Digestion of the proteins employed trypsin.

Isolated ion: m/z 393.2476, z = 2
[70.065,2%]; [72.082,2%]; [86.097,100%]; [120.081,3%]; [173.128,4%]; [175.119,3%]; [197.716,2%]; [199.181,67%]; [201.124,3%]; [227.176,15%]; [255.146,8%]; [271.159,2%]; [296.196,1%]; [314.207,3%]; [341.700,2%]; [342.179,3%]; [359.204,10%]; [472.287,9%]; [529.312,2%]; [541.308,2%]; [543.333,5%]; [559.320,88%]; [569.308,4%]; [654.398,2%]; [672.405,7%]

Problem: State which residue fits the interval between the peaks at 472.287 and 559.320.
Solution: The distance between the peaks is 87.033, which fits the residue mass of serine (S), 87.032.

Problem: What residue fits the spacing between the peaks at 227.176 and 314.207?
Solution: They sit 87.031 apart, and that matches serine (S) (residue mass 87.032).

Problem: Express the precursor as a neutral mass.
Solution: Neutral mass = 2 × (m/z − 1.00728) = 784.481 Da.

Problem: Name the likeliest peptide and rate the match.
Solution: LLSLSPR
Confidence: 99%

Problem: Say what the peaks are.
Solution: 70.065 immonium P | 86.097 immonium L/I | 173.128 int. LS-CO | 175.119 y1 | 199.181 a2 | 201.124 int. LS | 227.176 b2 | 255.146 y2-NH3 | 271.159 y5-H2O++ | 296.196 b3-H2O | 314.207 b3 | 342.179 y3-NH3 | 359.204 y3 | 472.287 y4 | 541.308 y5-H2O | 559.320 y5 | 654.398 y6-H2O | 672.405 y6

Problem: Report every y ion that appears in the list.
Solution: y1, y3, y4, y5 and y6.

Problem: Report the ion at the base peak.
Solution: m/z 86.097: immonium L/I, the immonium ion of leucine or isoleucine.